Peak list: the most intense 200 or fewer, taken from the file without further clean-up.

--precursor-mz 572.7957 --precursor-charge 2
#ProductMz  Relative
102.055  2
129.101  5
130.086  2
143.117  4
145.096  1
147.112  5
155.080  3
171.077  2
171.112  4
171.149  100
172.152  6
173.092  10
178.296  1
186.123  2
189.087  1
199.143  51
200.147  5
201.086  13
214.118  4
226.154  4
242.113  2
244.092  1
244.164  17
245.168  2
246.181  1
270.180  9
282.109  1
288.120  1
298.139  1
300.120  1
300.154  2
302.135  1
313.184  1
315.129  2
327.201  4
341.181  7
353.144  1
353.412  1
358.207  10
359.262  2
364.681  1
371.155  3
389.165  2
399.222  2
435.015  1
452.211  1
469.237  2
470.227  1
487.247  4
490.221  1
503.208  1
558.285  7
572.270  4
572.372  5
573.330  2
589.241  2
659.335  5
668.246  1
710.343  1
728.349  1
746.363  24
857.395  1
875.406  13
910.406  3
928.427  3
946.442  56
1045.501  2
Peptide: VVAESTAENPK 99%
Modifications: none
Chemical formula: C48H81N13O19
Mass error: -0.3 ppm
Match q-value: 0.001
Observed mass: 1143.577 Da
Peak assignments:
y1 +K	147.112
y2 +P	244.164
y3 +N	358.207
y4 +E	487.247
y5 +A	558.285
y6 +T	659.335
y7 +S	746.363
y8 +E	875.406
y9 +A	946.442
b2 +VV	199.143
b3 +A	270.180
b4 +E	399.222
y1-H2O	129.101
y1-NH3	130.086
y2-H2O	226.154
y3-NH3	341.181
y4-H2O	469.237
y4-NH3	470.227
y7-H2O	728.349
y7-H2O++	364.681
y8-H2O	857.395
y9-H2O	928.427
a2	171.149
internal VA-CO	143.117
internal TA-CO	145.096
internal TA-H2O	155.080
internal ST-H2O	171.077
internal VA	171.112
internal TA	173.092
internal ST	189.087
internal AE	201.086
internal EN	244.092
internal AES	288.120
internal VAE	300.154
internal TAE	302.135
internal AEN	315.129
internal AEST	389.165
imm. E	102.055
a2 13C	172.152
b2 13C	200.147
y2 13C	245.168

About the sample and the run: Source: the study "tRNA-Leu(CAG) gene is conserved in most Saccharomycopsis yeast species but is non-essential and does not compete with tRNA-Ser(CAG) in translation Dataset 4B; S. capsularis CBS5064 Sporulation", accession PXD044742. Organism(s): Saccharomycopsis capsularis. Sample details: strain: CBS 5064; material: cells; treatment: sporulation conditions; medium: YM agar; time: 24 days at 25 °C. Cleavage enzyme: trypsin. Measurements were performed with Q Exactive as the instrument. The peak lists were processed by MaxQuant, which moves fragments of known charge to their 1+ m/z.